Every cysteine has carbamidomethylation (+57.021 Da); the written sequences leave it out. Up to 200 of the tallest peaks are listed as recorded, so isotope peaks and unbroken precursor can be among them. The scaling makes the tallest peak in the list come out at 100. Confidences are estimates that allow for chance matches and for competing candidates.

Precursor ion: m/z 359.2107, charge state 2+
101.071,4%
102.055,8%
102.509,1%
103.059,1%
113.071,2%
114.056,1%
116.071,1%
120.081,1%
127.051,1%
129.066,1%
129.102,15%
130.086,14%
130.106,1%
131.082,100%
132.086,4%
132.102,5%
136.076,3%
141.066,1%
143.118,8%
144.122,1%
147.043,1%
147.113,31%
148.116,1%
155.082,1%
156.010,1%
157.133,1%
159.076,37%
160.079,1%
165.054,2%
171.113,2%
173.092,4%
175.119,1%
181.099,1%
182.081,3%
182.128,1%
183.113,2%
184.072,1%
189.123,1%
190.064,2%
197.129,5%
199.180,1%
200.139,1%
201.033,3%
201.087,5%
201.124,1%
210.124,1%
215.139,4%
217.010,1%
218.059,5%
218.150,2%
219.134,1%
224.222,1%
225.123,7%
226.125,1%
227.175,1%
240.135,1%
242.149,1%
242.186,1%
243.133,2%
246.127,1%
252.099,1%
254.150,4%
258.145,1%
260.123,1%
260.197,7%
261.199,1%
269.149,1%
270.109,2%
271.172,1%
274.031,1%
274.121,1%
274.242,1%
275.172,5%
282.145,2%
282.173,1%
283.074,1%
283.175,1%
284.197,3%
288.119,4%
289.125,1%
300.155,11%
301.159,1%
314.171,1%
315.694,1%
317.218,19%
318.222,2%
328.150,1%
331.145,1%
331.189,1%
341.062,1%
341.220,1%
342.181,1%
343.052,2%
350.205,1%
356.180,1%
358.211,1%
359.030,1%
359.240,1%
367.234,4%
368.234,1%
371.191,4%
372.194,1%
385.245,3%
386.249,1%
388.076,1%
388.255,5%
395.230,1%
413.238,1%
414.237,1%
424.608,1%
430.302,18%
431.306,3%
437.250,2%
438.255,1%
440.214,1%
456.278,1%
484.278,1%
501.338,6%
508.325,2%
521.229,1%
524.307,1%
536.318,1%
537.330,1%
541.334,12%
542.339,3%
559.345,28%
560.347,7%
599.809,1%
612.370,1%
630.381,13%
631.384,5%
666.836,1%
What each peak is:
147.113 → y1+ +K
260.197 → y2+ +I
317.218 → y3+ +G
430.302 → y4+ +L
559.345 → y5+ +E
630.381 → y6+ +A
315.694 → y6++
159.076 → b2+ +SA
288.119 → b3+ +E
129.102 → y1-H2O+
130.086 → y1-NH3+
242.186 → y2-H2O+
541.334 → y5-H2O+
271.172 → y5-H2O++
612.370 → y6-H2O+
141.066 → b2-H2O+
270.109 → b3-H2O+
440.214 → b5-H2O+
131.082 → a2+
260.123 → a3+
350.205 → parent-H2O++
143.118 → LG-CO internal
171.113 → LG internal
173.092 → AE-CO internal
201.087 → AE internal
215.139 → EL-CO internal
225.123 → EL-H2O internal
243.133 → EL internal
282.145 → ELG-H2O internal
284.197 → LGI internal
300.155 → ELG internal
314.171 → AEL internal
371.191 → AELG internal
413.238 → ELGI internal
102.055 → immonium E
103.059 → immonium E M+1
130.106 → y1-H2O+ M+1
132.086 → a2+ M+1
144.122 → LG-CO internal M+1
148.116 → y1+ M+1
160.079 → b2+ M+1
226.125 → EL-H2O internal M+1
261.199 → y2+ M+1
289.125 → b3+ M+1
301.159 → ELG internal M+1
318.222 → y3+ M+1
372.194 → AELG internal M+1
414.237 → ELGI internal M+1
431.306 → y4+ M+1
542.339 → y5-H2O+ M+1
560.347 → y5+ M+1
631.384 → y6+ M+1
Top candidate: SAELGIK
Confidence in the match: 0.99
Monoisotopic mass: 716.4069 Da | Precursor error: -0.0 ppm | Matched intensity: 78% | Bond coverage: 6 of 6 | Neutral mass: 716.407 Da

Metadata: Digestion enzyme: trypsin. Fragmentation was carried out by HCD, with Q Exactive HF as the instrument.